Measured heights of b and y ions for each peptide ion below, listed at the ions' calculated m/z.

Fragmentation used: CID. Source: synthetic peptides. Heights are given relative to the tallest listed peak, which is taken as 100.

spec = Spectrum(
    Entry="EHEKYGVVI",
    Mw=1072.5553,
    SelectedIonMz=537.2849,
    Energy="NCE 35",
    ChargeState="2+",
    Mz=[231.17, 267.11, 330.24, 344.16, 387.26, 396.15, 404.23, 422.20, 471.74, 472.76, 524.25, 550.32, 678.42, 687.31, 744.33, 807.46, 843.40, 942.47, 944.52],
    intensity=[28, 14, 3, 2, 4, 8, 4, 11, 100, 34, 5, 6, 14, 3, 1, 40, 19, 7, 1],
    label=["y2", "b2", "y3", "b5^2", "y4", "b3", "y7^2", "b7^2", "b8^2", "y8^2", "b4", "y5", "y6", "b5", "b6", "y7", "b7", "b8", "y8"]
)

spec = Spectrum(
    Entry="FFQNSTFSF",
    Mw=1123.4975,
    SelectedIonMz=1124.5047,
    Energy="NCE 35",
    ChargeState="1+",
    Mz=[400.19, 423.20, 501.23, 537.25, 588.27, 624.28, 702.31, 725.33, 830.37, 872.39, 959.43, 977.44],
    intensity=[2, 7, 5, 24, 1, 31, 13, 30, 31, 100, 81, 4],
    label=["y3", "b3", "y4", "b4", "y5", "b5", "y6", "b6", "y7", "b7", "b8", "y8"]
)

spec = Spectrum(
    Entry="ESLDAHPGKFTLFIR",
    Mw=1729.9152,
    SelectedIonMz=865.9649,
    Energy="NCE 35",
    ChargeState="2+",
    Mz=[288.20, 330.17, 404.19, 435.27, 445.19, 468.23, 491.30, 516.23, 539.82, 548.36, 592.29, 608.35, 643.87, 649.40, 653.29, 701.39, 722.37, 750.34, 757.93, 796.47, 801.44, 807.36, 924.57, 935.46, 981.59, 1078.64, 1082.53, 1183.57, 1215.70, 1286.74, 1296.66, 1401.76, 1443.73, 1514.85, 1556.81, 1601.88],
    intensity=[1, 1, 1, 2, 2, 1, 1, 2, 6, 2, 1, 10, 31, 5, 27, 16, 3, 2, 4, 9, 12, 2, 3, 2, 8, 100, 1, 1, 8, 2, 1, 1, 1, 1, 3, 1],
    label=["y2", "b3", "b8^2", "y3", "b4", "b9^2", "y8^2", "b5", "y9^2", "y4", "b11^2", "y10^2", "y11^2", "y5", "b6", "y12^2", "b13^2", "b7", "y13^2", "y6", "y14^2", "b8", "y7", "b9", "y8", "y9", "b10", "b11", "y10", "y11", "b12", "y12", "b13", "y13", "b14", "y14"]
)

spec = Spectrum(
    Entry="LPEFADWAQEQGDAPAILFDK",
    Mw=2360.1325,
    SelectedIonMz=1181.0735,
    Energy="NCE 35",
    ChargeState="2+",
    Mz=[340.19, 409.21, 522.29, 558.29, 635.38, 673.32, 706.41, 716.36, 803.47, 859.40, 874.50, 902.43, 930.44, 937.95, 989.53, 1011.48, 1046.55, 1058.49, 1076.01, 1303.65, 1315.60, 1372.62, 1431.71, 1487.64, 1502.75, 1558.68, 1655.73, 1688.83, 1726.77, 1803.85, 1839.85, 1952.94],
    intensity=[2, 10, 33, 5, 9, 30, 3, 6, 65, 11, 61, 4, 16, 2, 10, 5, 100, 20, 3, 27, 17, 6, 21, 48, 38, 30, 2, 45, 8, 20, 29, 14],
    label=["b3", "y3", "y4", "b5", "y5", "b6", "y6", "y13^2", "y7", "b7", "y8", "y16^2", "b8", "y17^2", "y9", "y18^2", "y10", "b9", "y19^2", "y12", "b11", "b12", "y13", "b13", "y14", "b14", "b15", "y15", "b16", "y16", "b17", "b18"]
)

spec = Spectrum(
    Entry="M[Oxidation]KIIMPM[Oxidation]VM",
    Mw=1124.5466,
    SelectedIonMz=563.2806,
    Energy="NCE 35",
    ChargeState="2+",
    Mz=[249.13, 276.14, 317.18, 365.70, 389.22, 396.16, 439.22, 488.76, 493.21, 502.31, 624.26, 633.35, 730.40, 737.34, 850.42, 877.43, 976.50, 978.52],
    intensity=[9, 4, 1, 1, 7, 3, 25, 82, 100, 37, 37, 94, 1, 3, 4, 20, 10, 1],
    label=["y2", "b2", "b5^2", "b6^2", "b3", "y3", "b7^2", "b8^2", "y4", "b4", "y5", "b5", "b6", "y6", "y7", "b7", "b8", "y8"]
)

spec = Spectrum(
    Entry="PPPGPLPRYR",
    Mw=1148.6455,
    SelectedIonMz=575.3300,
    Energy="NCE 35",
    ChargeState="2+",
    Mz=[175.12, 195.11, 292.17, 338.18, 349.19, 401.24, 406.74, 429.75, 446.24, 478.28, 488.27, 494.28, 526.80, 559.32, 591.34, 656.38, 704.42, 801.47, 812.48, 858.49, 955.55, 975.54, 1052.60],
    intensity=[1, 2, 1, 2, 2, 1, 1, 3, 1, 60, 1, 1, 100, 3, 3, 1, 1, 3, 1, 2, 18, 3, 1],
    label=["y1", "b2", "b3", "y2", "b4", "y6^2", "b8^2", "y7^2", "b5", "y8^2", "b9^2", "y3", "y9^2", "b6", "y4", "b7", "y5", "y6", "b8", "y7", "y8", "b9", "y9"]
)